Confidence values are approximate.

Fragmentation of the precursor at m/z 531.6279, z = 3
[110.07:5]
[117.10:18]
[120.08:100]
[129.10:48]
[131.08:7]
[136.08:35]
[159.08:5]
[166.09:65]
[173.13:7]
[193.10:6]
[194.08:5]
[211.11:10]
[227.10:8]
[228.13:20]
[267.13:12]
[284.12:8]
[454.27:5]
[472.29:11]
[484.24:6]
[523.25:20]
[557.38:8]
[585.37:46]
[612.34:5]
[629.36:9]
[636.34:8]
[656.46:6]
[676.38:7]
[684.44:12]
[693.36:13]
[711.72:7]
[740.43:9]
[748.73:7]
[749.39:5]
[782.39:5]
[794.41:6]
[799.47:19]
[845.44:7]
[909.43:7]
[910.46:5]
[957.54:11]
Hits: {"RTLTIVDTGIGM(+15.99)TKA": "50%", "RTLTLVDTGIGM(+15.99)TKA": "50%"}
The sequence fits with Ile and with Leu.
Observed mass: 1591.862 Da
Interpreted peaks, assuming the first:
b(4)-17^2+: 228.13
b(4)-18: 454.27
b(4): 472.29
y(5): 523.25
b(5): 585.37
y(7)-64: 629.36
y(6): 636.34
b(6): 684.44
y(7): 693.36
y(8): 794.41
b(7): 799.47
y(9)-64: 845.44
y(9): 909.43
b(9): 957.54

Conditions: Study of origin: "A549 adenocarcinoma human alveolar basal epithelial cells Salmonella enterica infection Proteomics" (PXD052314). The study's record names Escherichia coli and Homo sapiens. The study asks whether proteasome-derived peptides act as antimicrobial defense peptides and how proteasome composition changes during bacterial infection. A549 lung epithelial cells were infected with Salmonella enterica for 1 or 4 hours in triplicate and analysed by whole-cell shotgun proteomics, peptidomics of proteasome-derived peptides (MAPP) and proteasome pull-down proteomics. Recorded for this sample: strain: A549; material: cells. No enzymatic digestion preceded the measurement of these peptides. Acquisition details: instrument Orbitrap Exploris 480, fragmentation HCD.